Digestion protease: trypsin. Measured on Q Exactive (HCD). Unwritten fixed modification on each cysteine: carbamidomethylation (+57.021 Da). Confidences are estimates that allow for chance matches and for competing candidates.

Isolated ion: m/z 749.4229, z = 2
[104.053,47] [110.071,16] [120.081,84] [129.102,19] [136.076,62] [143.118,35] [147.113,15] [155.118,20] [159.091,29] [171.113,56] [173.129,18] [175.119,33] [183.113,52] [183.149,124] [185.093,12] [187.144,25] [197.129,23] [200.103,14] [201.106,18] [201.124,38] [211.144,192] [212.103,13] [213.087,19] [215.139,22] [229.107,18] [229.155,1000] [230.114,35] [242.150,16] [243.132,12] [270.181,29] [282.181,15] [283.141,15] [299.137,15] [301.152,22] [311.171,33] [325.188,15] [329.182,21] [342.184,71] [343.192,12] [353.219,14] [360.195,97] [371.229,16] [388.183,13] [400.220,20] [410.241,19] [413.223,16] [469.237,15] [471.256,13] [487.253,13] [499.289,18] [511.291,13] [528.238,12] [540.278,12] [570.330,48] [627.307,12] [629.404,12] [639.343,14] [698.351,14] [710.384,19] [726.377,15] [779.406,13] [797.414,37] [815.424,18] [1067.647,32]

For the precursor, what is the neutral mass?
1496.831 Da, which is the difference m/z − 1.00728 multiplied by 2.

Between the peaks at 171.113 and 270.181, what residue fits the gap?
The two peaks differ by 99.068; this matches valine (V), residue mass 99.068.

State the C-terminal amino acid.
That is leucine or isoleucine (L/I).

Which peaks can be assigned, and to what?
229.16 y2 +PL; 360.20 y3 +M; 171.11 b2 +AV; 270.18 b3 +V; 371.23 b4 +T; 499.29 b5 +Q; 570.33 b6 +A; 815.42 b9 +SSA; 211.14 y2-H2O; 342.18 y3-H2O; 353.22 b4-H2O; 639.34 b7-H2O; 726.38 b8-H2O; 797.41 b9-H2O; 143.12 a2; 173.13 internal VT-CO; 183.11 internal VT-H2O; 200.10 internal QA; 201.12 internal VT; 212.10 internal TQ-H2O; 230.11 internal TQ; 282.18 internal AIP; 283.14 internal TQA-H2O; 301.15 internal TQA; 311.17 internal VTQ-H2O; 329.18 internal VTQ; 388.18 internal TQAS; 400.22 internal VTQA; 104.05 imm. M

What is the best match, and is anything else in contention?
1. AVVTQASSAIPIMPL (confidence 0.99)